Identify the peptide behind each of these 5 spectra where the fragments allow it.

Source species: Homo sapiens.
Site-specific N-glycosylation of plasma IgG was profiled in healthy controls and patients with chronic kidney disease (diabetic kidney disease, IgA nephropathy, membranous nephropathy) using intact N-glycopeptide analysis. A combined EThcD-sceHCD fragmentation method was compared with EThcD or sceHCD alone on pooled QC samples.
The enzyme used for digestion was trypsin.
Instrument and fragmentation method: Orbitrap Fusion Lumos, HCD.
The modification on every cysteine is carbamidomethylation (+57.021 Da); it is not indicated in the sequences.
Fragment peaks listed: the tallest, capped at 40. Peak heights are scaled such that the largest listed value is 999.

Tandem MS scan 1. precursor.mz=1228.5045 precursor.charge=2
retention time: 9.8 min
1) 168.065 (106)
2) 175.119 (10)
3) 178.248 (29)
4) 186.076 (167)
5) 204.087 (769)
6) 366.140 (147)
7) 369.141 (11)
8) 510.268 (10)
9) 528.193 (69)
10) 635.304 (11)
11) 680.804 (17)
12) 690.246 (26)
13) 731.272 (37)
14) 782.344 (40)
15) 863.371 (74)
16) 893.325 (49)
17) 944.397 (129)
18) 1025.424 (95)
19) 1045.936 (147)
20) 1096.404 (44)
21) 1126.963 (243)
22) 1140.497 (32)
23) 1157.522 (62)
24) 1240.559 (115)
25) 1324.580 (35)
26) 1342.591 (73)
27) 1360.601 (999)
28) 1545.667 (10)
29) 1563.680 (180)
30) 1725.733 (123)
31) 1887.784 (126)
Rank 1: EEQFN[Glycan:HexNAc4Hex3]STFR - very likely, 90%
Mass error: +1.5 ppm
Backbone bonds with an ion: 2 of 8
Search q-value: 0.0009
Peak labels: ox HexNAc-2H2O = 168.065, y(1)+ = 175.119, ox HexNAc-H2O = 186.076, ox HexNAc = 204.087, ox HexHexNAc = 366.140, b(3)-H2O+ = 369.141, y(4)+ = 510.268, ox Hex2HexNAc = 528.193, Y1++ = 680.804, Y2++ = 782.344, Y3++ = 863.371, Y4++ = 944.397, Y5++ = 1025.424, Y0+ = 1157.522, Y1+ = 1360.601, Y2+ = 1563.680, Y3+ = 1725.733, Y4+ = 1887.784

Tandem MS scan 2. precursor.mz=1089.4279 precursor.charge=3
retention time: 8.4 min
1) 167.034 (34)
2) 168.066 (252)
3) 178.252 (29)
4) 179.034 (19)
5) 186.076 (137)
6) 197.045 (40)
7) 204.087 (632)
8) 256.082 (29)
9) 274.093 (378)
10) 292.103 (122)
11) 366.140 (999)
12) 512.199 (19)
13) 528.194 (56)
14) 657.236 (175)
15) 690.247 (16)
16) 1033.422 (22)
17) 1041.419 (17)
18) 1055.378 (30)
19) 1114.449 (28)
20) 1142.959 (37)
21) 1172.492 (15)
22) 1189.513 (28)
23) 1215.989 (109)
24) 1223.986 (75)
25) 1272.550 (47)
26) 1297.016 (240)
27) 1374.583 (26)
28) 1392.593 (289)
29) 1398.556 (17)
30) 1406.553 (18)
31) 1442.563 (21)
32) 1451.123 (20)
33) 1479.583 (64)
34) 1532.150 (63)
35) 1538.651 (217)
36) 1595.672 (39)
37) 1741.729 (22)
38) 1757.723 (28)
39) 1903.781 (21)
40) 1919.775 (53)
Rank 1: unassigned

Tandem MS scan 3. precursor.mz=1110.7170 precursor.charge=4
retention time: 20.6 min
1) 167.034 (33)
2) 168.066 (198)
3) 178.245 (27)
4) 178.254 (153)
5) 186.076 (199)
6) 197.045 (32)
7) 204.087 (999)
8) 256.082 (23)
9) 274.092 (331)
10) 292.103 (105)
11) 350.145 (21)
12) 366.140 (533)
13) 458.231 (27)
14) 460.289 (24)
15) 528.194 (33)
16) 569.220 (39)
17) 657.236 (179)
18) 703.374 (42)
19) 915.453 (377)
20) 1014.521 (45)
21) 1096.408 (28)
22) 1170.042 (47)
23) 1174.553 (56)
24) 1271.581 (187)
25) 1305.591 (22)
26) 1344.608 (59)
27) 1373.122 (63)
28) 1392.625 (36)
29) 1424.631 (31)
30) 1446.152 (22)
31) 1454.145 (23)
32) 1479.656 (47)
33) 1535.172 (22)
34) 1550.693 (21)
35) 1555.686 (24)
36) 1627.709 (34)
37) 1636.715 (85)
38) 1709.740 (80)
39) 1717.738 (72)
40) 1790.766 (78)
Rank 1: GLTFQQN[Glycan:HexNAc5Hex4Fuc1NeuAc1]ASSMCVPDQDTAIR - very likely, 90%
Mass error: +2.1 ppm
Backbone bonds with an ion: 9 of 20
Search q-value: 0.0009
Peak labels: ox HexNAc-2H2O = 168.066, ox HexNAc-H2O = 186.076, ox HexNAc = 204.087, ox NeuAc-H2O = 274.092, ox NeuAc = 292.103, ox HexHexNAc = 366.140, y(8)++ = 458.231, y(4)+ = 460.289, ox Hex2HexNAc = 528.194, ox HexHexNAcNeuAc = 657.236, y(6)+ = 703.374, y(8)+ = 915.453, y(9)+ = 1014.521, Y0++ = 1170.042, y(10)+ = 1174.553, Y1++ = 1271.581, y(11)+ = 1305.591, Y1+Fuc++ = 1344.608, Y2++ = 1373.122, y(12)+ = 1392.625, b(13)+ = 1424.631, Y2+Fuc++ = 1446.152, Y3++ = 1454.145, y(13)+ = 1479.656, Y4++ = 1535.172, y(14)+ = 1550.693, b(15)+ = 1636.715

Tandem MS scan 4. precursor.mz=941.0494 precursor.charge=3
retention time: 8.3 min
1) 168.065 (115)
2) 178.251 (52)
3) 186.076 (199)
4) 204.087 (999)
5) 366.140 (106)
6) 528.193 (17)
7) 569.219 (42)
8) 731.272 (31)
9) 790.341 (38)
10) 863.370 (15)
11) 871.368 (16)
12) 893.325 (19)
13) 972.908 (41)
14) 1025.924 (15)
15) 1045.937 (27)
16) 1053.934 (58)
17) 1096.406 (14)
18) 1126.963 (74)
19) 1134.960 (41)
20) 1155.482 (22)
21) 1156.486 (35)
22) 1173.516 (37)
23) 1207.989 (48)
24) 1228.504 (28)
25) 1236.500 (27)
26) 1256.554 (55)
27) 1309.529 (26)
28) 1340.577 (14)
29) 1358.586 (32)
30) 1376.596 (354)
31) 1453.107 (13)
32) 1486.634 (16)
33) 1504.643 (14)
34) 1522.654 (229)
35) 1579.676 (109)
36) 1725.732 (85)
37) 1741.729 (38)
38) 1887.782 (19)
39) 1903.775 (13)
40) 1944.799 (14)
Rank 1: not identified

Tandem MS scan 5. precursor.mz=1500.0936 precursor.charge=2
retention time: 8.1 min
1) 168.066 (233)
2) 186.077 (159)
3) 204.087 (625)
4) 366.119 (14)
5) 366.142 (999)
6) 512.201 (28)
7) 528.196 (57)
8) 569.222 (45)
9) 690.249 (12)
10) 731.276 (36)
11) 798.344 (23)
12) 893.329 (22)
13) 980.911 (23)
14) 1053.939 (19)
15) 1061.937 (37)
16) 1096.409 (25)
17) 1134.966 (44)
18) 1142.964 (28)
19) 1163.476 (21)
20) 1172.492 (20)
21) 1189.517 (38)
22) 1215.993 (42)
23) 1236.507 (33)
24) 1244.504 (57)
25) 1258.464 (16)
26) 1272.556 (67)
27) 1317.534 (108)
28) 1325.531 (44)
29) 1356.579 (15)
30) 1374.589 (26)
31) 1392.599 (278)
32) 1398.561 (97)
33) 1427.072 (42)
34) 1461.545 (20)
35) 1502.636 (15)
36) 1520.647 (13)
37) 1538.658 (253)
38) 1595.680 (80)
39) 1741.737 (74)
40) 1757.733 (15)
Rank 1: none found